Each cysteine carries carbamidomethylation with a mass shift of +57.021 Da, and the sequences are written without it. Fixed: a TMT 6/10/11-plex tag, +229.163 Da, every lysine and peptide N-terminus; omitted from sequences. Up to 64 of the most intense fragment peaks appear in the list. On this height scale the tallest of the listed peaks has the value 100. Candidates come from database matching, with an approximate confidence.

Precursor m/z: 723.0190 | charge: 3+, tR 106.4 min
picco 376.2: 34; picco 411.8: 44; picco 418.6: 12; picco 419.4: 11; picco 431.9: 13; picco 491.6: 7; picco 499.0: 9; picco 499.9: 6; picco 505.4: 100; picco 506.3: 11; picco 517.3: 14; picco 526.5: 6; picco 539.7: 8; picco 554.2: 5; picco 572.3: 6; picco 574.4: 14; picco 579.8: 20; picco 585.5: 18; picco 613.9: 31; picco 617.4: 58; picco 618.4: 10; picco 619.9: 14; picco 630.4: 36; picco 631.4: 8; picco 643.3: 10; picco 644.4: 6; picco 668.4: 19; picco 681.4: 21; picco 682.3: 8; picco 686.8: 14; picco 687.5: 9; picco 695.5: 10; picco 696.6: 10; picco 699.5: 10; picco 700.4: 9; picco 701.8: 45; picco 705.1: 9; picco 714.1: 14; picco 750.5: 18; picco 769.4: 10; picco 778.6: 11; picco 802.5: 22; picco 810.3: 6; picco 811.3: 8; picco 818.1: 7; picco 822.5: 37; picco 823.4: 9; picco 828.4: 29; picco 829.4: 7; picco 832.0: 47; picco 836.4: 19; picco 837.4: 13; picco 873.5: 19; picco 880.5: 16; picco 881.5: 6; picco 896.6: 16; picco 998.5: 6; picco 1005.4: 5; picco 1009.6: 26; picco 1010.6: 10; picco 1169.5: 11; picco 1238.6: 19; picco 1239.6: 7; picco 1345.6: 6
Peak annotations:
- 376.2: y1 +K
- 505.4: y2 +E
- 668.4: y3 +Y
- 998.5: y6 +CP[Oxidation]G
- 579.8: y7++ +C
- 769.4: y10++ +SYE
- 517.3: b3 +STV
- 630.4: b4 +I
- 880.5: b6 +SY
- 1009.6: b7 +E
- 1169.5: b8 +C
- 585.5: b8++
- 750.5: b11++ +CP[Oxidation]G
- 832.0: b12++ +Y
- 896.6: b13++ +E
- 699.5: b5-H2O
- 506.3: y2 M+1
- 631.4: b4 M+1
- 881.5: b6 M+1
- 1010.6: b7 M+1
Best hit: STVISYECCP[Oxidation]GYEK
Probability correct: 70%

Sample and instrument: The sample was sourced from Mus musculus. Proteolysis: trypsin. How were the spectra acquired? On Orbitrap Fusion Lumos, using CID. Fragments were measured at unit resolution, so match them within 0.5 m/z.